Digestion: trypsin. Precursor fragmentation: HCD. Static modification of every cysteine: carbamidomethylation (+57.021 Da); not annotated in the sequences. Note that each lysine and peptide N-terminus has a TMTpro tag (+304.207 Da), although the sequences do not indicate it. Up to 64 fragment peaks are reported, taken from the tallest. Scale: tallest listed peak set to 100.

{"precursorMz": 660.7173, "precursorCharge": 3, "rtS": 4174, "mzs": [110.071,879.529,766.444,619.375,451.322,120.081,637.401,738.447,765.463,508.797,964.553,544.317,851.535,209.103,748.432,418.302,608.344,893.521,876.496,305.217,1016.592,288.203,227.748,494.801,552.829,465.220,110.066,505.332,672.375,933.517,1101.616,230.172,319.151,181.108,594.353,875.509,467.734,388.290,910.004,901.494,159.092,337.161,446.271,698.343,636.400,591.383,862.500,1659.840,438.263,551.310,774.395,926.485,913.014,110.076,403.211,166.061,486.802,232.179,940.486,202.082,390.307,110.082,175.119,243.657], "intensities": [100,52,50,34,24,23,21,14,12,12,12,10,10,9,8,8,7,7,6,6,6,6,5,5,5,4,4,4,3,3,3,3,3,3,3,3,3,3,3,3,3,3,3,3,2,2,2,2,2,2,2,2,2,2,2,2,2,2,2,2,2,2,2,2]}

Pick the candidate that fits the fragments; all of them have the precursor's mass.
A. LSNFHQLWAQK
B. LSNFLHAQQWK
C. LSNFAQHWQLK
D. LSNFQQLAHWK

Answer: B
In terms of matched b and y ions, the counts are 5 for A, 17 for B, 5 for C and 7 for D.

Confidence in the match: very high
Ions assigned: 110.071 is imm(H); 120.081 is imm(F); 159.092 is imm(W); 181.108 is internal HA-28; 202.082 is internal SN; 209.103 is internal HA; 305.217 is cleaved tag; 337.161 is internal HAQ; 390.307 is a1; 418.302 is b1; 451.322 is y1; 465.220 is internal HAQQ; 505.332 is b2; 508.797 is b6^2+; 544.317 is b7^2+; 551.310 is y6^2+; 591.383 is a3; 608.344 is b8^2+; 619.375 is b3; 637.401 is y2; 672.375 is b9^2+; 738.447 is a4; 748.432 is b4-18; 765.463 is y3; 766.444 is b4; 851.535 is a5; 862.500 is b5-17; 875.509 is y4-18; 876.496 is y4-17; 879.529 is b5; 893.521 is y4; 964.553 is y5; 1016.592 is b6; 1101.616 is y6